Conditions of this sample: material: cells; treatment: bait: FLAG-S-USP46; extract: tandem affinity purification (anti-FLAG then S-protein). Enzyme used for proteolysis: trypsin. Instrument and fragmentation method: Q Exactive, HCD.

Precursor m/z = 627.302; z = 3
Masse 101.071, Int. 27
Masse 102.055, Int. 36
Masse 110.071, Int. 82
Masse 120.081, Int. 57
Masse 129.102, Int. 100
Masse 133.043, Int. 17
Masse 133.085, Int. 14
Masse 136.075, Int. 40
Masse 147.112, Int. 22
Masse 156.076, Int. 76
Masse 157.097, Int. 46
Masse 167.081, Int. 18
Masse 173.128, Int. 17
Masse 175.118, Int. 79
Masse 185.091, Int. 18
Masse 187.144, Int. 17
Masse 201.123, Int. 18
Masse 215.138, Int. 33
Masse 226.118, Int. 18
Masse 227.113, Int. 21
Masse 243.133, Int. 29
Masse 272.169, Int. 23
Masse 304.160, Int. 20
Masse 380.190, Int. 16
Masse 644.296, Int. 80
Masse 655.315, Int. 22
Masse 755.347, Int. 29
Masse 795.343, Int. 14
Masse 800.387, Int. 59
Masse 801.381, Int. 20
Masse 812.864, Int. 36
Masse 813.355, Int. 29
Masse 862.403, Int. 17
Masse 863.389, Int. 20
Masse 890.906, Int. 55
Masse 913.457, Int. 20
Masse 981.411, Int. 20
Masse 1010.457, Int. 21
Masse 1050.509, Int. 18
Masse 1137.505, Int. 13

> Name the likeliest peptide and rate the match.
VGVDSDQEHLGVPENER
P(correct): 0.90

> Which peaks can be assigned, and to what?
175.12: y1+; 304.16: y2+; 644.30: y5+; 800.39: y7+; 755.35: y13++; 812.86: y14++; 862.40: y15++; 890.91: y16++; 157.10: b2+; 1137.51: b11+; 129.10: a2+; 380.19: int(EHL); 101.07: Imm-Q; 102.06: Imm-E; 110.07: Imm-H

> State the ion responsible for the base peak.
The peak at m/z 129.102 is assigned to a2+, which represents the first 2 residues (VG), charge 1+, minus CO.

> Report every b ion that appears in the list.
b2 and b11.

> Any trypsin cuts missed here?
Count: 0.